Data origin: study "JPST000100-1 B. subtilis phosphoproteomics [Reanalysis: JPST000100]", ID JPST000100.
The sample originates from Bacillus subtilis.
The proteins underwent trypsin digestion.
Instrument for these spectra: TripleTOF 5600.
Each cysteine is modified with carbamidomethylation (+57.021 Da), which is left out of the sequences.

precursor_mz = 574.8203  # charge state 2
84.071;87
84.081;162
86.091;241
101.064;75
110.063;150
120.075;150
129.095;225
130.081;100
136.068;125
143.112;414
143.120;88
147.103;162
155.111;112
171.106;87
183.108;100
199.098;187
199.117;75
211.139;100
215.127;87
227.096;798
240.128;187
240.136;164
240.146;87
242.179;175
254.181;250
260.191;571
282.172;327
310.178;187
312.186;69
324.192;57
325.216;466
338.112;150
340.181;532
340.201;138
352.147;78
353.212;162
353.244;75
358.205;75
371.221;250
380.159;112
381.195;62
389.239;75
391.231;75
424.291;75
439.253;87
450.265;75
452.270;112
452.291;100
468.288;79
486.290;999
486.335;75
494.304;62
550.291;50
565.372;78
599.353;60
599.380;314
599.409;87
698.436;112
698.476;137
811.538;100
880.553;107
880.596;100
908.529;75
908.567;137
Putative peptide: AVS(+79.97)LVLPELK, probability 0.99
Mods: phosphorylation on S3; Molecular formula: C50H90N11O17P; Calculated mass: 1147.6254 Da; Error: +0.6 ppm; Intensity explained: 27%; Bond coverage: 5 of 9
Assigned peaks:
- 84.08: imm K-17
- 143.12: a2
- 240.14: b3-98
- 338.11: b3
- 353.21: b4-98
- 380.16: int. VS(+79.97)L
- 389.24: y3
- 439.25: int. VLPE
- 452.29: b5-98
- 468.29: y4-18
- 486.29: y4
- 565.37: b6-98
- 599.38: y5
- 698.44: y6
- 811.54: y7
- 880.55: y8-98